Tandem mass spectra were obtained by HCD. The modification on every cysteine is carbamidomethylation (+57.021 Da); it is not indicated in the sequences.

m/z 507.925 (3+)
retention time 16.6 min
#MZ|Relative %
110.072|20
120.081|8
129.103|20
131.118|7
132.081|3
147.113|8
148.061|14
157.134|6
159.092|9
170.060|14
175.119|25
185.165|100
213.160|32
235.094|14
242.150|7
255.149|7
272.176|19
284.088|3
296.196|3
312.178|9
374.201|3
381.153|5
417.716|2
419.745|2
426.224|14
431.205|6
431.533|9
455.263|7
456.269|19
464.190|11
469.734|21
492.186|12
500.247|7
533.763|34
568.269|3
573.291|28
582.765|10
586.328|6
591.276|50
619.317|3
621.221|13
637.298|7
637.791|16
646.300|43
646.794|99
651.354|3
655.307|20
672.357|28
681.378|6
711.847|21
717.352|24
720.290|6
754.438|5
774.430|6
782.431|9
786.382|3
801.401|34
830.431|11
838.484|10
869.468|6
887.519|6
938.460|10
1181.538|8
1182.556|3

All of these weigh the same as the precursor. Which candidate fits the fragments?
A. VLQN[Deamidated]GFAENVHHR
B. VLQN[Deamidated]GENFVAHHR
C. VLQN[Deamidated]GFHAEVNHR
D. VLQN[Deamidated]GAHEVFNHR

It's D: VLQN[Deamidated]GAHEVFNHR. The b and y ion matches total 8 for A, 8 for B, 9 for C and 14 for D.

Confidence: very high, 99%
Labelled peaks:
185.165: a2
646.794: y11-NH3++
591.276: y10++
646.300: y11-H2O++
533.763: y9++
801.401: y6
213.160: b2
672.357: y5
573.291: y4
175.119: y1
469.734: y7++
711.847: y12++
110.072: H immonium
655.307: y11++
426.224: y3
938.460: y7
582.765: y10-NH3++
312.178: y2
1181.538: y10
120.081: F immonium
242.150: int. LQ
381.153: int. N[Deamidated]GAH